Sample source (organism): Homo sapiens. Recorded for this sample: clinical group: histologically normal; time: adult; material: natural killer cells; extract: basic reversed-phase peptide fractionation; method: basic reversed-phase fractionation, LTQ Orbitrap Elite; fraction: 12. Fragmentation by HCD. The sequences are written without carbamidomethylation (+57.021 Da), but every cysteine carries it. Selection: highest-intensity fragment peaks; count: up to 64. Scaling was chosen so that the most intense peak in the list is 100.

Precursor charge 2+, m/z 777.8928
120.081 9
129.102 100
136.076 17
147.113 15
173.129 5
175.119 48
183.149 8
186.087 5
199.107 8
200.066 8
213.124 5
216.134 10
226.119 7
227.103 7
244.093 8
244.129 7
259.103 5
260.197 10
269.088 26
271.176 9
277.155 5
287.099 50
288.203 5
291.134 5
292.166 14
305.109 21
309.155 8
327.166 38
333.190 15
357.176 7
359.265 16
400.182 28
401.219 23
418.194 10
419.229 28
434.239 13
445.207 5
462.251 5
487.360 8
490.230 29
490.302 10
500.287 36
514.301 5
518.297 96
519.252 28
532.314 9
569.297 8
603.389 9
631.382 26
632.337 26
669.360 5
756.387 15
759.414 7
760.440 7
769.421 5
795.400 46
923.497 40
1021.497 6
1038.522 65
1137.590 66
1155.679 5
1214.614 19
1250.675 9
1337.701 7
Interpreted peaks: y1 (175.119) | y3 (333.190) | y5 (519.252) | y6 (632.337) | y7 (795.400) | y8 (923.497) | y8^2 (462.251) | y9 (1038.522) | y10 (1137.590) | y10^2 (569.297) | y11 (1250.675) | y12 (1337.701) | y12^2 (669.360) | b3 (305.109) | b4 (418.194) | y4-17 (445.207) | y9-17 (1021.497) | b2-18 (200.066) | b3-18 (287.099) | b4-18 (400.182) | internal DK-28 (216.134) | internal DK (244.129) | internal YI (277.155) | internal KY (292.166) | Y immonium (136.076)
Interpretation: (carb)-SSSIVDKYIGESAR
How sure: very strong, 99%
Modified residues: carbamylation on the N-terminus
Molecular formula: C65H107N19O25
Monoisotopic mass: 1553.7686 Da
Precursor error: +1.6 ppm
Source protein: 26S proteasome regulatory subunit 10B (PSMC6, P62333)
Residues: 200-213
Measured neutral mass: 1553.771 Da
Order not shown by the fragments: S1-S2, G10-E11, S12-A13